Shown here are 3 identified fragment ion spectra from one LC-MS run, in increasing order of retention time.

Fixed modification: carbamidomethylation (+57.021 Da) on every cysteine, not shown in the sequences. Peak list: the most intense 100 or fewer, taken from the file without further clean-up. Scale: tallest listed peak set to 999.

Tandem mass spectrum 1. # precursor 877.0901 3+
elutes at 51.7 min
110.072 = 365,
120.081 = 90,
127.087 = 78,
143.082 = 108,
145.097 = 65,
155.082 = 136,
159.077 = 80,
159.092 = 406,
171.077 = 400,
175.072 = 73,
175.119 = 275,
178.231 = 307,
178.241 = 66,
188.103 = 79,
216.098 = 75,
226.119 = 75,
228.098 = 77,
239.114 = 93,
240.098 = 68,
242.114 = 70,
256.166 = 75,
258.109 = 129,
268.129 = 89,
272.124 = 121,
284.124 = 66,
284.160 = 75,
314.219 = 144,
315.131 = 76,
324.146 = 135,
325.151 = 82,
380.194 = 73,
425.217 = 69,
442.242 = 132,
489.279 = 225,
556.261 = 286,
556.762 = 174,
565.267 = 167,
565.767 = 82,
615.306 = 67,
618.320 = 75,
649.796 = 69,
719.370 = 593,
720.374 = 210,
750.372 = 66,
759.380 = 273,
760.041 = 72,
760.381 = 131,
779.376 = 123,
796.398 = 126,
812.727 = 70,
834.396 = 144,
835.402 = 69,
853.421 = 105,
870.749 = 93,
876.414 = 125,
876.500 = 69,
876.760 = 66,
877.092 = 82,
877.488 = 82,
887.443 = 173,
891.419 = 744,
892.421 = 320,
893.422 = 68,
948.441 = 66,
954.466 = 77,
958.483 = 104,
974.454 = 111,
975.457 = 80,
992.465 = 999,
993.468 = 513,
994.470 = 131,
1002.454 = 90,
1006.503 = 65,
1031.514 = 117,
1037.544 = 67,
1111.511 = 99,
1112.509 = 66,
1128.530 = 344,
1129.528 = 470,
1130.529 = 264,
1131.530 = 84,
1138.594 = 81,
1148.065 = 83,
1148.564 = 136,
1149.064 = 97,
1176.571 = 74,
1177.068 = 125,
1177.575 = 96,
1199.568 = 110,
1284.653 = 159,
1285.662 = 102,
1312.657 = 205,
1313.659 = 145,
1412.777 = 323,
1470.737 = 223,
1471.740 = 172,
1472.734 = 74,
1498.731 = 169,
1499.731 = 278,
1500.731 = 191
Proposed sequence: SSTGPGEQLRN[Deamidated]ALWHTGDTESQVR selected as M+2
P(correct): 0.90
Competing matches: none close
Explained intensity: 70%
Neutral mass: 2628.248 Da (M+2 peak)
Residues the ladder does not order: P5-E7, Q8-N11, S21-V23
Assigned peaks: imm H = 110.072, internal-GP-CO = 127.087, internal-GP = 155.082, internal-TG = 159.077, imm W = 159.092, b2 = 175.072, y1 = 175.119, internal-SQ-CO = 188.103, internal-SQ = 216.098, internal-HT = 239.114, b3-H2O = 258.109, internal-PGE = 284.124, b4-H2O = 315.131, internal-WH = 324.146, y4 = 489.279, b11-NH3++ = 556.261, b11-NH3++ M+1 = 556.762, y10++ = 565.267, y10++ M+1 = 565.767, y5 = 618.320, y11-NH3++ = 649.796, y6 = 719.370, y6 M+1 = 720.374, y13++ = 750.372, y7 = 834.396, y7 M+1 = 835.402, precursor-NH3+++ = 870.749, y8 = 891.419, y8 M+1 = 892.421, y8 M+2 = 893.422, y9-H2O = 974.454, y9-H2O M+1 = 975.457, y9 = 992.465, y9 M+1 = 993.468, y9 M+2 = 994.470, y17++ = 1006.503, b11-NH3 = 1111.511, b11-NH3 M+1 = 1112.509, b11 = 1128.530, y10 = 1129.528, y10 M+1 = 1130.529, y10 M+2 = 1131.530, y20++ = 1148.065, y20++ M+1 = 1148.564, y20++ M+2 = 1149.064, y21++ = 1176.571, y21++ M+1 = 1177.068, y21++ M+2 = 1177.575, b12 = 1199.568, a13 = 1284.653, a13 M+1 = 1285.662, b13 = 1312.657, b13 M+1 = 1313.659, a14 = 1470.737, a14 M+1 = 1471.740, a14 M+2 = 1472.734, b14 = 1498.731, y13 = 1499.731, y13 M+1 = 1500.731

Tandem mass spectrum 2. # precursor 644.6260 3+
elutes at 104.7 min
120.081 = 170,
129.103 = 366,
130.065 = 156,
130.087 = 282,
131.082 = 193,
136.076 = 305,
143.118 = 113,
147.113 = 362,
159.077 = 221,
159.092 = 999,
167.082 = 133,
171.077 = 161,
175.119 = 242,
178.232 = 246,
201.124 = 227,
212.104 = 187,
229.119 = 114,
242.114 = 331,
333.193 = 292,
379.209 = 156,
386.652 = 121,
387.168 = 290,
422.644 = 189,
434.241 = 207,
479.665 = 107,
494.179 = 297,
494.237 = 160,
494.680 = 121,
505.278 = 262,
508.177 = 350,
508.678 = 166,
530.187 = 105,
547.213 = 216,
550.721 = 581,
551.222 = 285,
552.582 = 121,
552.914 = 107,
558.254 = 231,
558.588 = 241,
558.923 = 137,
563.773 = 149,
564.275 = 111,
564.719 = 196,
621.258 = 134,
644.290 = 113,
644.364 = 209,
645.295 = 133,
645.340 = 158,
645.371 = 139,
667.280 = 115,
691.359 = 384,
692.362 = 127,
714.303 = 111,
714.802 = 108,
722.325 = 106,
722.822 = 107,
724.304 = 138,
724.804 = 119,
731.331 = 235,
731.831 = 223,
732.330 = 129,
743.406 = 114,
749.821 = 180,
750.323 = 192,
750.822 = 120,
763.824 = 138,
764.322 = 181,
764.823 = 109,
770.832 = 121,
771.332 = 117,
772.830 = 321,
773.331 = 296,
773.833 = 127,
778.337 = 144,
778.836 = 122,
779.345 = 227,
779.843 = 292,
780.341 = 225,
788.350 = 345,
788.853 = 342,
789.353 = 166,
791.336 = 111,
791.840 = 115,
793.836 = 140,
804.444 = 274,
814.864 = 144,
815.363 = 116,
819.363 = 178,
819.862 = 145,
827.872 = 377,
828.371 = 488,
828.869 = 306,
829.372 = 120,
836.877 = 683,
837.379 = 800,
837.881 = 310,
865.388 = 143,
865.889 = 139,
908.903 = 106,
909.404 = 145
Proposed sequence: ASTPNGYDNGIIWATWK and a calcium ion in place of two protons (+37.947 Da), position not fixed by the fragments
P(correct): 0.90
Competing matches: none close
Neutral mass: 1930.856 Da
Assigned peaks: y1-H2O = 129.103, y1-NH3 = 130.087, a2 = 131.082, imm Y = 136.076, y1 = 147.113, b2 = 159.077, imm W = 159.092, b3-H2O = 242.114, y2 = 333.193, y3 = 434.241, y4 = 505.278, y14+++ = 558.254, y14+++ M+1 = 558.588, y14+++ M+2 = 558.923, y5 = 691.359, y5 M+1 = 692.362, y12-H2O++ = 722.325, y12-NH3++ = 722.822, y12++ = 731.331, y12++ M+1 = 731.831, y12++ M+2 = 732.330, y13-H2O++ = 779.345, y13-NH3++ = 779.843, y13-NH3++ M+1 = 780.341, y13++ = 788.350, y13++ M+1 = 788.853, y13++ M+2 = 789.353, y6 = 804.444, y14-H2O++ = 827.872, y14-NH3++ = 828.371, y14-NH3++ M+1 = 828.869, y14-NH3++ M+2 = 829.372, y14++ = 836.877, y14++ M+1 = 837.379, y14++ M+2 = 837.881

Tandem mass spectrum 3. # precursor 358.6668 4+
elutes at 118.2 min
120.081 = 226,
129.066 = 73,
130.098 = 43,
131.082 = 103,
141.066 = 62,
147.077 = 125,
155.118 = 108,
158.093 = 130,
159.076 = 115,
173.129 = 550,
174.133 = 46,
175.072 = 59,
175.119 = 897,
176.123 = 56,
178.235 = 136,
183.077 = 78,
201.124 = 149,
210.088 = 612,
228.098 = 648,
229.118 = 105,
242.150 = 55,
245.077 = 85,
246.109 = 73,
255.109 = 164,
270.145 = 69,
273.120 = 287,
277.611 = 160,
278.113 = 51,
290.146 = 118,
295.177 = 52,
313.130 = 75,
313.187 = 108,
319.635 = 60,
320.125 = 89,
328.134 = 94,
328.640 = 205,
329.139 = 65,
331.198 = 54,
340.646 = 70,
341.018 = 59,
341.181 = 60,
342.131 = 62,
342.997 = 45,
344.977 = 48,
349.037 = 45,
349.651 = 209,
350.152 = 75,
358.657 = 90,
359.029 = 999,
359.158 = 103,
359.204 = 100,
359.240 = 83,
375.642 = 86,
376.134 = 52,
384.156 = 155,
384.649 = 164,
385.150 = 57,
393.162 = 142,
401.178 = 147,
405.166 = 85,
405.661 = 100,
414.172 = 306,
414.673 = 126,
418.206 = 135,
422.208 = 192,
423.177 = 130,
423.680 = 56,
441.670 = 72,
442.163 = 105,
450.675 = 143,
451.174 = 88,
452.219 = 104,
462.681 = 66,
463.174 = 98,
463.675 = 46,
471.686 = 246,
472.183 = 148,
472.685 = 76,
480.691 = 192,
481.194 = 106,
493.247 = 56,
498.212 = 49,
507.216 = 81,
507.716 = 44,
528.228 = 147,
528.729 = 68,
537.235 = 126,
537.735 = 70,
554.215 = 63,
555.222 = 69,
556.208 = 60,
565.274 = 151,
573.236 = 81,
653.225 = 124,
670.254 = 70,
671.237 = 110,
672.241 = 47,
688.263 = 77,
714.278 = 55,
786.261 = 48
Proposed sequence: ASSIIDELFQDR, carrying a calcium ion in place of two protons (+37.947 Da) at an undetermined site
P(correct): 0.90
Competing matches: none close
Neutral mass: 1430.638 Da
Assigned peaks: imm F = 120.081, a2 = 131.082, b2-H2O = 141.066, y1-NH3 = 158.093, b2 = 159.076, y1 = 175.119, y1 M+1 = 176.123, b3-H2O = 228.098, b3 = 246.109, y2-NH3 = 273.120, y2 = 290.146, b4-H2O = 341.181, y3-NH3 = 401.178, y6-H2O++ = 414.172, y6-H2O++ M+1 = 414.673, y3 = 418.206, y6++ = 423.177, y6++ M+1 = 423.680, y7-H2O++ = 471.686, y7-H2O++ M+1 = 472.183, y7-H2O++ M+2 = 472.685, y7++ = 480.691, y7++ M+1 = 481.194, y8-H2O++ = 528.228, y8-H2O++ M+1 = 528.729, y8++ = 537.235, y8++ M+1 = 537.735, internal-E[Cation:Ca]LFQ = 556.208, y4 = 565.274

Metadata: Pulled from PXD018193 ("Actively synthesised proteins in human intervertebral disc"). The biological material was derived from Homo sapiens. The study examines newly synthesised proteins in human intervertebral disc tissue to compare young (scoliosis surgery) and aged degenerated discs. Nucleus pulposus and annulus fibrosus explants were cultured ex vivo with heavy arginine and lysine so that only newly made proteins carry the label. Conditions of this sample: material: nucleus pulposus; treatment: ex vivo explant culture with heavy arginine and lysine in hypoxia (1% oxygen); time: 7 days; medium: arginine- and lysine-free alpha-MEM with 10% dialysed FBS, Arg6 and Lys4. The enzyme used for digestion was trypsin. Which instrument and fragmentation? Orbitrap Fusion Lumos and HCD.